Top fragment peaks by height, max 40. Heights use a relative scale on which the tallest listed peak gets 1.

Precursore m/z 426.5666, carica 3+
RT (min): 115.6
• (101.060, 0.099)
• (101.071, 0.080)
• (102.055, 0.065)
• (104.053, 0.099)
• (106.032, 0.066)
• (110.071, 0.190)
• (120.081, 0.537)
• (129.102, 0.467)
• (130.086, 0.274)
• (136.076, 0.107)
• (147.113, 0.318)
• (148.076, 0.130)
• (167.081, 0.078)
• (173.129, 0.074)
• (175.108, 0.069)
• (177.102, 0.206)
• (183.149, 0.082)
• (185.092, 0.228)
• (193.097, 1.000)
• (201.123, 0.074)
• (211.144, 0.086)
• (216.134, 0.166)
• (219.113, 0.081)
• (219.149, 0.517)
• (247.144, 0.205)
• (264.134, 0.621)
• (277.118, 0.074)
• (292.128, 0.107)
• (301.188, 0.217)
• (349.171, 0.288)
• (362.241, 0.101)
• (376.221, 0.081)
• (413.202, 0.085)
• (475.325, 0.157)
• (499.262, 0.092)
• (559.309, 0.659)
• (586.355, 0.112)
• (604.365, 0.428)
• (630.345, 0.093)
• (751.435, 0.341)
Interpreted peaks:
- 101.071: immonium Q
- 102.055: immonium E
- 120.081: immonium F
- 129.102: y1-H2O
- 130.086: y1-NH3
- 147.113: y1
- 201.123: y2-NH3
- 301.188: a3
Best hit: TQVFRELDAAK
Estimated confidence: speculative
Not ruled out: TTVTGVEM[Carbamidomethyl]VRK - speculative; TTVTGVE[Carbamidomethyl]MVRK - speculative
Precursor neutral mass: 1276.678 Da

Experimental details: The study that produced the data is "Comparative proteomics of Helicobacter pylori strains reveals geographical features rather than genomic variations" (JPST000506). Sample conditions: organism: Helicobacter pylori. Peptides were generated by digestion with trypsin.